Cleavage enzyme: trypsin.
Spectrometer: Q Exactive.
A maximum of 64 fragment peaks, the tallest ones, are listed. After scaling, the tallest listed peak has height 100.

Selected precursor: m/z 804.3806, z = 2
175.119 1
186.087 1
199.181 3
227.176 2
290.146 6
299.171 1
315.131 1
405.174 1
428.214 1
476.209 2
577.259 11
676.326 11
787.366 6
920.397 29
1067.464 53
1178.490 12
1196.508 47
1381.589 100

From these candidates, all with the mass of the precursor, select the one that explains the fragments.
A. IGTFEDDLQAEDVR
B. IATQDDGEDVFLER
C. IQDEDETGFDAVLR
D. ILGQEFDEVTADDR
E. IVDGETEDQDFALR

Pick D, ILGQEFDEVTADDR. b and y ions with a match: 1 for A, 1 for B, 1 for C, 11 for D and 1 for E.

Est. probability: 99%
Annotated peaks:
* 1381.589 = y12
* 1067.464 = y9
* 1196.508 = y10
* 920.397 = y8
* 1178.490 = y10-H2O
* 577.259 = y5
* 676.326 = y6
* 290.146 = y2
* 787.366 = y7-H2O
* 199.181 = a2
* 227.176 = b2
* 476.209 = y4
* 175.119 = y1
* 315.131 = GQE internal
* 405.174 = y3
* 428.214 = LGQE internal
* 299.171 = LGQ internal
* 186.087 = GQ internal